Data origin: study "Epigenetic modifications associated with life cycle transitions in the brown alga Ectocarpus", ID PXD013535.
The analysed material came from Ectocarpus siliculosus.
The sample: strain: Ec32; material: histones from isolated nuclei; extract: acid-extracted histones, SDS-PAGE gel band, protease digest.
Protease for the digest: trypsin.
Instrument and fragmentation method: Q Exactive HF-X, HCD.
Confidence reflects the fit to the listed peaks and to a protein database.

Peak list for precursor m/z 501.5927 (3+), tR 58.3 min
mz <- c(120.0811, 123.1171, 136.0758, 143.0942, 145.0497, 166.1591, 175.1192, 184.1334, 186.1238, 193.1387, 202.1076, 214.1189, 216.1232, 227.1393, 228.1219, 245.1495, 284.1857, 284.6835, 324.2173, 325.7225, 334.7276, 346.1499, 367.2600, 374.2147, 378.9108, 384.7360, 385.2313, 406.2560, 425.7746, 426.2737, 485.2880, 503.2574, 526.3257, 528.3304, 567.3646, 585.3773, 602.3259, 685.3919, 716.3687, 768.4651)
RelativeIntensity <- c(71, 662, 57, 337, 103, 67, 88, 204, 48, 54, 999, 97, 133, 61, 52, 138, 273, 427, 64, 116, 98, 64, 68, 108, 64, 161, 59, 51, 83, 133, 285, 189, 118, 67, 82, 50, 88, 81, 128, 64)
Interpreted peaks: 175.1192 y(1) | 374.2147 y(3) | 503.2574 y(4) | 602.3259 y(5) | 716.3687 y(6) | 214.1189 b(3) | 186.1238 a(3)
Best hit: GGVIM[+15.9949]DVVNVEQAR
Estimated confidence: 90%
Mods: oxidation on M5; Precursor error: +0.3 ppm; Matched intensity: 12%; Bonds covered: 6 of 13; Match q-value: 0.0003; Protein: pyridoxal 5'-phosphate synthase (glutamine hydrolyzing) (Esi_0185_0038, D7FP46); Location: 13-26; Taxon: Ectocarpus siliculosus; Precursor neutral mass: 1501.756 Da; Order not fixed by the main ion series: G1-V3, I4-V8, Q12-A13